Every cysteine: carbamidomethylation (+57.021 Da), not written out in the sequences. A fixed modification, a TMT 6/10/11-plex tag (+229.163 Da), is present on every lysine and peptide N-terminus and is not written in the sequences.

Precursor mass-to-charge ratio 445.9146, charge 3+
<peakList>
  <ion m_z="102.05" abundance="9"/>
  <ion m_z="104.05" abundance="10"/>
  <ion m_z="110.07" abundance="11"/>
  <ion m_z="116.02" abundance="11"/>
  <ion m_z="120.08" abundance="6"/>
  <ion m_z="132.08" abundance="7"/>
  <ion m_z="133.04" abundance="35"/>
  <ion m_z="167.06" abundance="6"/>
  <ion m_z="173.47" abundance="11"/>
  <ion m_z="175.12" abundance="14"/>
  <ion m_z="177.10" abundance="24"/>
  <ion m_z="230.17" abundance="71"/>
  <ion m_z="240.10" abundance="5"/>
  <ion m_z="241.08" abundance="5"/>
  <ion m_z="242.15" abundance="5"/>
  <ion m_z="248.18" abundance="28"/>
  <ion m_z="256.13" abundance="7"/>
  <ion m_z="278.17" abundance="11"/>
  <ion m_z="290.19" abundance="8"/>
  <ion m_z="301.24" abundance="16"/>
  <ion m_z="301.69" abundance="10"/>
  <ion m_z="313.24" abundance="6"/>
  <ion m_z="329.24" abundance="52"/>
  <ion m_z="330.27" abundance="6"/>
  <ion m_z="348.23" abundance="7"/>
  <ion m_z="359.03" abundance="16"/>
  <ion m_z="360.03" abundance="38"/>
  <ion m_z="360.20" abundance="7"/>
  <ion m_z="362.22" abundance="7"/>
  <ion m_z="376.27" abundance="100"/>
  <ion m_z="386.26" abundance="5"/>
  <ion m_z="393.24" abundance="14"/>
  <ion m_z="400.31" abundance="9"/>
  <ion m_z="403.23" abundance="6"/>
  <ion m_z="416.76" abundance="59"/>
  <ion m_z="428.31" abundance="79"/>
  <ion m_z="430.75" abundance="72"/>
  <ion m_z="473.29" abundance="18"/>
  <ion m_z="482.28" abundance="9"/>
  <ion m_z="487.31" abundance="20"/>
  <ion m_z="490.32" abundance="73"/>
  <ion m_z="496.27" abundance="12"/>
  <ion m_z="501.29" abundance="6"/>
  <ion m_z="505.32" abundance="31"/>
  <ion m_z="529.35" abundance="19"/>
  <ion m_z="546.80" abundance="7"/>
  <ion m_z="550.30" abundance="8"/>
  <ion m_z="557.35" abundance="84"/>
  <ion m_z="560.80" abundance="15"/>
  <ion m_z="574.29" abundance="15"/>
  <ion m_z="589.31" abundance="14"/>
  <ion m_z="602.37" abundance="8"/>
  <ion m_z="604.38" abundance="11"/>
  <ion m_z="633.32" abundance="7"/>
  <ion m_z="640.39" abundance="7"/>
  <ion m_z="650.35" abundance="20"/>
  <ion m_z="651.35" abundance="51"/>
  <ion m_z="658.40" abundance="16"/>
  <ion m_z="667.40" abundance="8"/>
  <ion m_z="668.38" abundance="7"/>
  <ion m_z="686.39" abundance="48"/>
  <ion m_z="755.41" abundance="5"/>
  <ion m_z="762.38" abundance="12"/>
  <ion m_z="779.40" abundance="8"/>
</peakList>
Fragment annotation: immonium E = 102.05, immonium C(cam) = 133.04, whole tag = 230.17, a1 = 301.24, b1 = 329.24, y1 = 376.27, a2 = 400.31, b2 = 428.31, y2-NH3 = 473.29, y2 = 490.32, a3 = 529.35, b3 = 557.35, y3-NH3 = 633.32, y3 = 650.35, a4 = 658.40, b4-H2O = 668.38, b4 = 686.39
What it could be:
1) VVEECNK, very high
Mods: only the fixed ones; Chemical formula: C51[13C]8H100N12[15N]2O18S; Calculated mass: 1334.7270 Da; Explained intensity: 50%; Backbone bonds with an ion: 6 of 6; Protein match: 2-isopropylmalate synthase (CTHT_0012270, G0S142); Protein positions: 316-322; Organism: Chaetomium thermophilum; Precursor neutral mass: 1334.722 Da; Stretches of unproven order: none

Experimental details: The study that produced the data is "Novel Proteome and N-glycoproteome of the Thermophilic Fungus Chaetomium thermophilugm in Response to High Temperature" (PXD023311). The sample originates from Thermochaetoides thermophila. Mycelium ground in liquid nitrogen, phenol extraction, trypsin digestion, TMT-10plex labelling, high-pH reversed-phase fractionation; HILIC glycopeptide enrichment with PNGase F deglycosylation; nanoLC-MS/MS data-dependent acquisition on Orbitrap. Recorded for this sample: strain: CGMCC 3.17990; material: mycelium; medium: CCM medium; time: 3 days growth; temperature: 30, 50 and 55 °C mixed in one TMT set; fraction: 7. Digested with trypsin. MS2 spectra: HCD, acquired on Q Exactive Plus.